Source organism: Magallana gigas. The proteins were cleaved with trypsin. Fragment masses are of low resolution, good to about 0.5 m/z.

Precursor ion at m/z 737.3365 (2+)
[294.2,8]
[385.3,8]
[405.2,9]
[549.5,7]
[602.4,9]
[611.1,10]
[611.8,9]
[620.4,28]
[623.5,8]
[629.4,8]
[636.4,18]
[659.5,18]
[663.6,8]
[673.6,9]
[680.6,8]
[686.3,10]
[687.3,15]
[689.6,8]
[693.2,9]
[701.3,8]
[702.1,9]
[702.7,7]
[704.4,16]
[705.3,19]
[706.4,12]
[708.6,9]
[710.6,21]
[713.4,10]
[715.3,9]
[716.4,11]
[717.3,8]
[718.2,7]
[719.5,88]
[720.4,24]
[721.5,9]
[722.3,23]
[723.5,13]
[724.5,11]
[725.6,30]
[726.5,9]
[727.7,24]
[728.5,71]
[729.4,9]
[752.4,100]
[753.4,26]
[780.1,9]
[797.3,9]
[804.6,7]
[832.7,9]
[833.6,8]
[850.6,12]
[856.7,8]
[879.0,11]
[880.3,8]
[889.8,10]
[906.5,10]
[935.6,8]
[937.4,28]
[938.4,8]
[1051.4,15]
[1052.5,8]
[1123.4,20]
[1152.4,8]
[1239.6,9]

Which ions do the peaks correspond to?
mz,ion
294.2,y2
752.4,y6
880.3,y7
937.4,y8
1239.6,y11
620.4,y11 2+
722.3,b7
705.3,b7-NH3
405.2,y3-H2O or b4-H2O
1051.4,y9 or b10
1152.4,y10 or a11
728.5,precursor-H2O 2+
723.5,b7 M+1
753.4,y6 M+1
938.4,y8 M+1

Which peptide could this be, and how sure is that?
SFSTNGQPTMEFK
ID confidence: 0.99
Competing matches: none

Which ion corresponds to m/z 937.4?
m/z 937.4 corresponds to y8, i.e. the last 8 residues (GQPTMEFK), charge 1+.

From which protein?
Metalloendopeptidase (A0A8W8NU00), residues 281 to 293; it is shared, with other genes numbering 1.

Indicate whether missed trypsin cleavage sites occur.
No, none.